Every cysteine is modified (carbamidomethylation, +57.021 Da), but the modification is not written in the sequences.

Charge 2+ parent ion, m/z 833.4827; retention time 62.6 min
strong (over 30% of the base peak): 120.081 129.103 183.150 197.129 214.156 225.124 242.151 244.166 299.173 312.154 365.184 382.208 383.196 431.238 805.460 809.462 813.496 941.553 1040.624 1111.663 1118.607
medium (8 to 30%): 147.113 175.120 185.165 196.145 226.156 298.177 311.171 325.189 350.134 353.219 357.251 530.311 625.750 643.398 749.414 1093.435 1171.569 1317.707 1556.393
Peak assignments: 175.120: y1, 431.238: y4, 530.311: y5, 643.398: y6, 813.496: y8, 941.553: y9, 1040.624: y10, 1111.663: y11, 225.124: b2-H2O, 299.173: int. QAV
Proposed sequence: (ac)-LSALQAVQGLLVAQGR - highly likely
Organism: Homo sapiens
Stretches of unproven order: L1-Q5, G9-L10, A13-G15

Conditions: Taxonomy: Homo sapiens. Fragmented using HCD.